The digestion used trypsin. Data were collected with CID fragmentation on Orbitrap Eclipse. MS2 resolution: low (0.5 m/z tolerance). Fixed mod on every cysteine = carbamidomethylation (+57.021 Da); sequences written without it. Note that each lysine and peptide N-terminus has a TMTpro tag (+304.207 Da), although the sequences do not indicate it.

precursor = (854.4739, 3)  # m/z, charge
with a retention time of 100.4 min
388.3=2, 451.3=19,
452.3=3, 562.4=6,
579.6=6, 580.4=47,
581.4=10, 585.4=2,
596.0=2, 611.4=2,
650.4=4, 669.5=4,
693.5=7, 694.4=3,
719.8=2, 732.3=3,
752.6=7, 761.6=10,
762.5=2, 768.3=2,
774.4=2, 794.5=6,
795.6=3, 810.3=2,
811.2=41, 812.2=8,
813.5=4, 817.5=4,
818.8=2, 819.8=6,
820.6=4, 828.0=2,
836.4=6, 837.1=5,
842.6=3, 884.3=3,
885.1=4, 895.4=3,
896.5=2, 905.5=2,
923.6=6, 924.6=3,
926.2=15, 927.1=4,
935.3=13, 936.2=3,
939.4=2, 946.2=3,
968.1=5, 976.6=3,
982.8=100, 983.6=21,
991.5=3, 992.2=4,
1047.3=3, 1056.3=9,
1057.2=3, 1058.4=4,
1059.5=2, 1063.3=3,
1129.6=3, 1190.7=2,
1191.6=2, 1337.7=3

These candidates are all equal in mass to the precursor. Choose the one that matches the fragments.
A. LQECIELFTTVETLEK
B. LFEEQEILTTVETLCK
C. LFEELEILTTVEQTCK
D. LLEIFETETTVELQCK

Option: A; peptide: LQECIELFTTVETLEK. Matched b and y ions stand at 8 for A, 3 for B, 6 for C and 3 for D.

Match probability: 99%
Assigned peaks:
ion	m/z
y1	451.3
y1 M+1	452.3
y2	580.4
y2 M+1	581.4
b8²⁺	669.5
y3	693.5
y3 M+1	694.4
b10-H2O²⁺	761.6
y4	794.5
y4 M+1	795.6
b11-H2O²⁺	811.2
b4-H2O	817.5
y5-H2O	905.5
y5	923.6
y5 M+1	924.6
b13-H2O²⁺	926.2
b13²⁺ or y13-H2O²⁺	935.3
b14-H2O²⁺	982.8
b14²⁺	991.5
b15²⁺	1056.3
b7	1190.7
b8	1337.7